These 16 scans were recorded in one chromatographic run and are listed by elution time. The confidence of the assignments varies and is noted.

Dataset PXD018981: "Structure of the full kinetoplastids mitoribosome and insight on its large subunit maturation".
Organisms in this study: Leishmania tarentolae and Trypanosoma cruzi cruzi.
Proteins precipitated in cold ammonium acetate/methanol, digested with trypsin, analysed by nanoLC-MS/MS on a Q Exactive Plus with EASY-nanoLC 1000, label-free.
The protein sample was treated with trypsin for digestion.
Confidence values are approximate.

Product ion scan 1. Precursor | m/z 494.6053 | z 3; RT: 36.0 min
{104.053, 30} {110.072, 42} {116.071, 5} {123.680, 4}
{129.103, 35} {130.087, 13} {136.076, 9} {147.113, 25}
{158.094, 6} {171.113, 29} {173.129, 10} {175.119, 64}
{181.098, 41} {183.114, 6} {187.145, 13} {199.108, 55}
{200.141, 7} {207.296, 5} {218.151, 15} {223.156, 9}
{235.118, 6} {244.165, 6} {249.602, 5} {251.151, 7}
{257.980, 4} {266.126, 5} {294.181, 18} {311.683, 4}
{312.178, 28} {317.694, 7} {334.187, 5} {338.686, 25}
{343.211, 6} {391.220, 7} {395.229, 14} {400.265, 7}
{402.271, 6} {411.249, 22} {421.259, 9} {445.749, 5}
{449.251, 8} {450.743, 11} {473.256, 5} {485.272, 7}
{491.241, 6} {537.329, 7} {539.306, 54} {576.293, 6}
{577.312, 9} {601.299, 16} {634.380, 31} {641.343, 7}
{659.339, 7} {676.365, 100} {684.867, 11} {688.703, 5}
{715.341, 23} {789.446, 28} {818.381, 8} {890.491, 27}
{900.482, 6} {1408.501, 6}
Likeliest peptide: LSAHRQC(+57.02)QVALAK - 0.95
Protein match: Uncharacterized protein (LtaPh_3663500, A0A640KWH9)
What each peak is:
m/z 110.072: imm H
m/z 129.103: y1-H2O
m/z 130.087: y1-NH3
m/z 147.113: y1
m/z 173.129: a2
m/z 183.114: b2-H2O
m/z 200.141: y2-H2O
m/z 218.151: y2
m/z 244.165: a3
m/z 338.686: b6-NH3 2+
m/z 402.271: y4
m/z 450.743: y8-NH3 2+
m/z 491.241: b8 2+
m/z 576.293: b10 2+
m/z 641.343: y11 2+
m/z 659.339: b12-H2O 2+
m/z 676.365: b6-NH3
m/z 684.867: y12 2+
Probably co-isolated: RSVEENMPHRPK [z=3] - b3 343.211, y4 537.329, b5 601.299, y5 634.380, b6 715.341

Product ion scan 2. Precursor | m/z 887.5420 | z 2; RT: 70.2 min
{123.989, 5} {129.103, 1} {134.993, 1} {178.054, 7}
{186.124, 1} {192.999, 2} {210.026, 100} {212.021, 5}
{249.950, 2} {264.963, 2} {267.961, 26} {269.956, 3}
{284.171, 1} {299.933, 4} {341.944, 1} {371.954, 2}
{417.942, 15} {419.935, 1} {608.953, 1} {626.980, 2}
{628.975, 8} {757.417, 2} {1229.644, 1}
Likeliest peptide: no confident match

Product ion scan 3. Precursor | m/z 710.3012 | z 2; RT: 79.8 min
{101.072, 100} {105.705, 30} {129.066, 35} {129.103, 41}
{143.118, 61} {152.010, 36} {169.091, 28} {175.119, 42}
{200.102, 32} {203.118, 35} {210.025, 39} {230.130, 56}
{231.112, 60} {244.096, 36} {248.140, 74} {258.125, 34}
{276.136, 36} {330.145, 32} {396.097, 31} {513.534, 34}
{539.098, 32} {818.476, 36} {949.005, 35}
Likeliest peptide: no reliable match

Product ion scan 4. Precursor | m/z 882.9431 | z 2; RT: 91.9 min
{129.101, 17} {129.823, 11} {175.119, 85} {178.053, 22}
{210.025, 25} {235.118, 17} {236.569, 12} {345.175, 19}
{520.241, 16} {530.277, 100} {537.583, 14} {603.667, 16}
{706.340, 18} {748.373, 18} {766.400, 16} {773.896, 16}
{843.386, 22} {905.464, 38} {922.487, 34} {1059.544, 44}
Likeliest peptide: YTVNDLHLRDPEHR - 0.60
What each peak is:
m/z 175.119: y1
m/z 530.277: y8 2+
m/z 706.340: b6
m/z 905.464: y7-NH3
m/z 922.487: y7
m/z 1059.544: y8

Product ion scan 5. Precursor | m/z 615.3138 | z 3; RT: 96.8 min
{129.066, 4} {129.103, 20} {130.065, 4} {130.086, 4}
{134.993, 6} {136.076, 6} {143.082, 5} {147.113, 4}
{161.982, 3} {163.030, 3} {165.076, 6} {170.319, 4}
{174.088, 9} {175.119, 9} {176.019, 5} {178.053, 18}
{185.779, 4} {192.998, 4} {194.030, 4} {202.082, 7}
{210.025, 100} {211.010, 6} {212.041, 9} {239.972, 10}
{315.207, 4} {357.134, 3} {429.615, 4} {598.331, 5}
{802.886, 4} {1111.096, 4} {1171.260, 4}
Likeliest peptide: no confident match

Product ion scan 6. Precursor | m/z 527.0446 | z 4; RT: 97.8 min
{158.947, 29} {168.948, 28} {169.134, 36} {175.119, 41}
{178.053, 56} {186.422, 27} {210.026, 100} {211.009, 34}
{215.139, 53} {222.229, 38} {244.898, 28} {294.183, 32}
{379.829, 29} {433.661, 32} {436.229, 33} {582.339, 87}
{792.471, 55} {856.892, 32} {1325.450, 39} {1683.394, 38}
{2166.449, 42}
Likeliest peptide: no reliable match

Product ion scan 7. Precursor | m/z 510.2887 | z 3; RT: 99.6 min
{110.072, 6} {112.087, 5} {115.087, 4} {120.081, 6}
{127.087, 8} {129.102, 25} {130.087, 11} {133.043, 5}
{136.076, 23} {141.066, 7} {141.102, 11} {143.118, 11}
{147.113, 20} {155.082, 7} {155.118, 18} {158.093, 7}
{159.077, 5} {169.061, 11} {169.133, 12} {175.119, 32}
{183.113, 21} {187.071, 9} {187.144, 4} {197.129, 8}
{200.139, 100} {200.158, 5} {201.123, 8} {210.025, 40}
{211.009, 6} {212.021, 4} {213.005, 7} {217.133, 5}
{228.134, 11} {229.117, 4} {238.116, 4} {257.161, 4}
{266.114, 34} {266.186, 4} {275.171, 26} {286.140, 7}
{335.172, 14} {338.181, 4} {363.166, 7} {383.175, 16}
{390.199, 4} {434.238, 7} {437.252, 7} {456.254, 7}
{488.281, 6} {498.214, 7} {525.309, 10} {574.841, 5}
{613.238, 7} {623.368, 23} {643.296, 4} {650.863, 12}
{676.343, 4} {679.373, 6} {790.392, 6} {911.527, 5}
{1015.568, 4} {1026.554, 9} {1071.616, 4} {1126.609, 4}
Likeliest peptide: EGPPVTLRLEYVR - 0.98
Protein match: Ribosomal protein L2, putative (LtaPh_0802700, A0A640KEJ0)
What each peak is:
m/z 112.087: imm R-NH3
m/z 136.076: imm Y
m/z 158.093: y1-NH3
m/z 159.077: a2
m/z 169.061: b2-H2O
m/z 175.119: y1
m/z 187.071: b2
m/z 257.161: y2-NH3
m/z 266.114: b3-H2O
m/z 363.166: b4-H2O
m/z 437.252: y3
m/z 525.309: y8 2+
m/z 574.841: y9 2+
m/z 623.368: y10 2+
m/z 679.373: y5

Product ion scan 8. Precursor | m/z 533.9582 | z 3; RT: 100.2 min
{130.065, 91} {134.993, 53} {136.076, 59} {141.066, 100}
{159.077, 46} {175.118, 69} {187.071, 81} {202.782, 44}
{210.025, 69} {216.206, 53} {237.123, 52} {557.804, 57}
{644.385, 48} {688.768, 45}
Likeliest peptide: ADSVLRENAAVIWR - 0.80
What each peak is:
m/z 159.077: a2
m/z 175.118: y1
m/z 187.071: b2
m/z 557.804: y9 2+
m/z 644.385: y5

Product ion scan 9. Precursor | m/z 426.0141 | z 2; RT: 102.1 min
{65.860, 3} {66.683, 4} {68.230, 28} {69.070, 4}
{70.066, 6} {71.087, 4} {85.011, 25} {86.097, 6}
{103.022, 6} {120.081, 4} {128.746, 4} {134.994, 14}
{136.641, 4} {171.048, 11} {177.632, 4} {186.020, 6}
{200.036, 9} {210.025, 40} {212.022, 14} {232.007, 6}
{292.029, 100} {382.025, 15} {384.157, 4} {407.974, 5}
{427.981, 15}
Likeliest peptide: no peptide assigned

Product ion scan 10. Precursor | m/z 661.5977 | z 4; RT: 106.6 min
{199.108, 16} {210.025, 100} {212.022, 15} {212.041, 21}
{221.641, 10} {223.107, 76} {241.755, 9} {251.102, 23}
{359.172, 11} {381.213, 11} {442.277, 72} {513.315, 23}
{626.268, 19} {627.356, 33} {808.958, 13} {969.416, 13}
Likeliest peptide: no reliable match

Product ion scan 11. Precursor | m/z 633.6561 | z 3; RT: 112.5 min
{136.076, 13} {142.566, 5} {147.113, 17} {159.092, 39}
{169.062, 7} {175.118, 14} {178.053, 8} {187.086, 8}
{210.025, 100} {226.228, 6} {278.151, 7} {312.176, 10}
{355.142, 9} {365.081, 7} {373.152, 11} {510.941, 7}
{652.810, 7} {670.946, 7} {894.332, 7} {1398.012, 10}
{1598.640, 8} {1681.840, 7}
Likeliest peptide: no peptide assigned

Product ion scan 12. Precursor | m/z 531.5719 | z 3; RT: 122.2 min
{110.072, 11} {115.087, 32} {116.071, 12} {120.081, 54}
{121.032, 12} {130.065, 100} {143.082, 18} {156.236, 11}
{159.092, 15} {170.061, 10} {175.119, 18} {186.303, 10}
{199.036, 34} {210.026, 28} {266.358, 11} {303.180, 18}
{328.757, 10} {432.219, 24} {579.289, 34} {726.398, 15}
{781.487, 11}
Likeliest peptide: unassigned

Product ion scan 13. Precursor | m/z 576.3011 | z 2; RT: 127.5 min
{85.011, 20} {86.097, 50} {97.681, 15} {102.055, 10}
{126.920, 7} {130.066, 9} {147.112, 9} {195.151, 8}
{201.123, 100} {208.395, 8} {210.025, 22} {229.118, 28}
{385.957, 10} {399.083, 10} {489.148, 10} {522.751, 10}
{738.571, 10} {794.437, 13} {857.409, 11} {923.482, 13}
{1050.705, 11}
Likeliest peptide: DLESLVNAYK - 0.80
What each peak is:
m/z 86.097: imm L/I
m/z 102.055: imm E
m/z 147.112: y1
m/z 201.123: a2
m/z 229.118: b2
m/z 794.437: y7
m/z 923.482: y8

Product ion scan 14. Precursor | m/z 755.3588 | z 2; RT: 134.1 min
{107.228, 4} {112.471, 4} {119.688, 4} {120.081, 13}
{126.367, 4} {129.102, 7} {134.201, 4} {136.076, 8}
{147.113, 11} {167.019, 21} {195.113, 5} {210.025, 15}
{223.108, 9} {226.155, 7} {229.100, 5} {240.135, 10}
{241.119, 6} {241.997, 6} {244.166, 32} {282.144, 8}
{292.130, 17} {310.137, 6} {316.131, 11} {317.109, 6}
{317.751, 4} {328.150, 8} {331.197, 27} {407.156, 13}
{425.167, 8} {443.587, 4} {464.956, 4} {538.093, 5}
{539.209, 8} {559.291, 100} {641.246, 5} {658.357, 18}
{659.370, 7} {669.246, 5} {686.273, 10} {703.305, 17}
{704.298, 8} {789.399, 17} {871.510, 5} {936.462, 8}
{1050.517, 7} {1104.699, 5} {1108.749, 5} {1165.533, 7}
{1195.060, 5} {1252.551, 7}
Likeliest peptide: DKTTTESSTWEPK - 0.75
What each peak is:
m/z 129.102: y1-H2O
m/z 147.113: y1
m/z 226.155: y2-H2O
m/z 244.166: y2
m/z 328.150: b3-NH3
m/z 331.197: int KTT
m/z 559.291: y4
m/z 1165.533: y10

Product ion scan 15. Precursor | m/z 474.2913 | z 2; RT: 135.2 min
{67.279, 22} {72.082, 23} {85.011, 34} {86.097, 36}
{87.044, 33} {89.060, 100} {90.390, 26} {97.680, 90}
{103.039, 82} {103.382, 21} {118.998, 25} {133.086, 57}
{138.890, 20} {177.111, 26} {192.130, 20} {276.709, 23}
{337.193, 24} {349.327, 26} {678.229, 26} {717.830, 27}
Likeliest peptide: unassigned

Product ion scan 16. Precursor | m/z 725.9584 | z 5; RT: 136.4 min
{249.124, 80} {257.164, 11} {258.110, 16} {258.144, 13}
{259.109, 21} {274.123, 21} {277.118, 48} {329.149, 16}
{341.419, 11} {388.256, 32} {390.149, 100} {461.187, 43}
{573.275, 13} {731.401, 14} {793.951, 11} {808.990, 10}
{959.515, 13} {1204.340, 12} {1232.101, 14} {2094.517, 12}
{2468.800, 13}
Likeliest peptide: unknown